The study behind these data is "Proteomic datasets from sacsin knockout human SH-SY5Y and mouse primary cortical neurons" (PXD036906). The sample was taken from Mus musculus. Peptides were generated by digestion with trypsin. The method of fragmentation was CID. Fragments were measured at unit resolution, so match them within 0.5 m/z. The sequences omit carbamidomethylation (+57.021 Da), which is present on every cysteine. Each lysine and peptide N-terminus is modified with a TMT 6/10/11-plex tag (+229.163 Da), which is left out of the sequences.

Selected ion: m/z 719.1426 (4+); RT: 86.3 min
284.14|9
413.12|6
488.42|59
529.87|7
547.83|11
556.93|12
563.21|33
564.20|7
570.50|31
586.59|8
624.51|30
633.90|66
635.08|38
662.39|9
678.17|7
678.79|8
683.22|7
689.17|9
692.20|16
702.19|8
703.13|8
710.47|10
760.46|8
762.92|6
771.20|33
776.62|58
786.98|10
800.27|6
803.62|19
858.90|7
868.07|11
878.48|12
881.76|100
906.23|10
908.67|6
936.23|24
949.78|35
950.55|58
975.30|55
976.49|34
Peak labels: y5 (563.21); y6 (692.20); y7 (878.48); y8 (975.30); y8 2+ (488.42); y9 2+ (556.93); y14 2+ (868.07); b6 2+ (570.50); b8 2+ (683.22); b9 2+ (776.62); b11 2+ (881.76); b12 2+ (949.78); b12 3+ (633.90); b15 3+ (771.20); y14-H2O 2+ (858.90); y13 2+ or b16 3+ (803.62); y5 M+1 (564.20); y8 M+1 (976.49)
First choice: LNPLKDEPWPLHPWEPGSFR (confidence 90%)
Modifications: only the fixed ones | Theoretical neutral mass: 2872.5430 Da | Mass error: -0.6 ppm | Share of listed intensity explained: 67% | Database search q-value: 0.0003 | Protein match: Large ribosomal subunit protein uL3m (Mrpl3, Q99N95) | Protein positions: 77-96 | Neutral mass: 2872.541 Da | Order taken from the database: L1-D6, E7-P8, P10-L11, P16-R20